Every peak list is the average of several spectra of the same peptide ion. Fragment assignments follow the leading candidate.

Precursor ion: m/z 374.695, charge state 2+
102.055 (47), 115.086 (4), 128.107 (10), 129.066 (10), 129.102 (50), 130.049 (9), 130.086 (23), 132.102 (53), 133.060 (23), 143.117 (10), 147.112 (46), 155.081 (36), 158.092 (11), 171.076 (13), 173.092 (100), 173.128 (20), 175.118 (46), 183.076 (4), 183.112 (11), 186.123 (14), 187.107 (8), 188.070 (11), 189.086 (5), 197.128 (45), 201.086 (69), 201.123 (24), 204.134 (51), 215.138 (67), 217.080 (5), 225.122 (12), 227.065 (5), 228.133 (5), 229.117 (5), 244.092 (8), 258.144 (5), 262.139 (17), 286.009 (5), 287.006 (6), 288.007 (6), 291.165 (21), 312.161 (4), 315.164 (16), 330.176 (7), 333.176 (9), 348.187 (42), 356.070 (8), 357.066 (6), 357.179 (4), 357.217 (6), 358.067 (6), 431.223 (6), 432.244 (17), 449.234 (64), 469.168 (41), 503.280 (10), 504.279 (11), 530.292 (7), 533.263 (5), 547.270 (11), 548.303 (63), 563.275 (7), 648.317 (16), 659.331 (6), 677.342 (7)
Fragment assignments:
173.092,a2
201.086,b2
449.234,y5
548.303,y6
204.134,y2
129.102,y1-H2O
102.055,immonium E
147.112,y1
348.187,y4
201.123,int. VT
130.086,y1-NH3
291.165,y3
173.128,int. VT-CO
186.123,y2-H2O
225.122,y5²⁺
183.112,int. VT-H2O
187.107,y2-NH3
530.292,y6-H2O
330.176,y4-H2O
677.342,y7
659.331,y7-H2O
431.223,y5-H2O
258.144,int. VTG
229.117,int. EV
183.076,b2-H2O
Leading candidate: AEVTGSGK
Probability: 0.99
PTMs: none
Molecular formula: C30H53N9O13
Calculated monoisotopic mass: 747.3763 Da
Share of listed intensity explained: 55%
Bond coverage: 7 of 7
Organism: Escherichia coli

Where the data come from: Species of origin: Escherichia coli. Fragmentation | HCD.